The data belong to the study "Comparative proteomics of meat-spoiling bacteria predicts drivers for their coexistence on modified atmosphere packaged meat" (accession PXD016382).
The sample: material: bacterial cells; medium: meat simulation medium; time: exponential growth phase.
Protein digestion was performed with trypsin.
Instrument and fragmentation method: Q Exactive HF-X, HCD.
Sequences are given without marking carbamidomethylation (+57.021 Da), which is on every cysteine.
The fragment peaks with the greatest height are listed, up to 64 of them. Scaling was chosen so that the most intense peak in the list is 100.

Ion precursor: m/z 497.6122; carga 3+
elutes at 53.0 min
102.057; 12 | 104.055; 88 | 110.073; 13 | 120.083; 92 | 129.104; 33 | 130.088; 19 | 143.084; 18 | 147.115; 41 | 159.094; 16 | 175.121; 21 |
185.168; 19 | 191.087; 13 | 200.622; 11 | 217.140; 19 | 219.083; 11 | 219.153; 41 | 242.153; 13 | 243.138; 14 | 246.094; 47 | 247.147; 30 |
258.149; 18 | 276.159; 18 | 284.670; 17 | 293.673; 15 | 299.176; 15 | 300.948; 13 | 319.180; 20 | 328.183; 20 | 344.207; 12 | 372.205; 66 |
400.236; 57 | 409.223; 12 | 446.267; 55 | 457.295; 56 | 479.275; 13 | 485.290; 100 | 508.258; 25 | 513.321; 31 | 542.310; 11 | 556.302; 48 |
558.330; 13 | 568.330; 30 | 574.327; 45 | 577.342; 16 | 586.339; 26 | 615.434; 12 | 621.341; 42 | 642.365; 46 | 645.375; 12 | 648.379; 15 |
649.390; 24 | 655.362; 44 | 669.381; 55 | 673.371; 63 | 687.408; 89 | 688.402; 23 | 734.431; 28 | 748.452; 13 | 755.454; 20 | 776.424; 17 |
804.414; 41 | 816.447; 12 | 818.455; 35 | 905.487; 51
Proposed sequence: RGASITSMLQGLEK (99%)
Modified residues: none | Molecular formula: C62H111N19O21S | Monoisotopic mass: 1489.7923 Da | Precursor mass error: +15.1 ppm | Explained intensity: 55% | Cleavages seen: 9 of 13 | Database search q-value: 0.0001 | Protein: MarR family transcriptional regulator (BTBSAS_10050, A0A1D2LLG5) | Precursor neutral mass: 1489.815 Da | Order not fixed by the main ion series: R1-S4, G11-L12
Annotated peaks: 147.115 is y1+ +K, 276.159 is y2+ +E, 446.267 is y4+ +GL, 574.327 is y5+ +Q, 687.408 is y6+ +L, 344.207 is y6++, 818.455 is y7+ +M, 905.487 is y8+ +S, 372.205 is b4+, 485.290 is b5+ +I, 586.339 is b6+ +T, 293.673 is b6++, 673.371 is b7+ +S, 804.414 is b8+ +M, 129.104 is y1-H2O+, 130.088 is y1-NH3+, 258.149 is y2-H2O+, 568.330 is b6-H2O+, 284.670 is b6-H2O++, 655.362 is b7-H2O+, 328.183 is b7-H2O++, 457.295 is a5+, 645.375 is a7+, 776.424 is a8+, 191.087 is internal SM-CO, 219.083 is internal SM, 242.153 is internal LQ, 243.138 is internal LE, 299.176 is internal LQG, 102.057 is imm. E, 104.055 is imm. M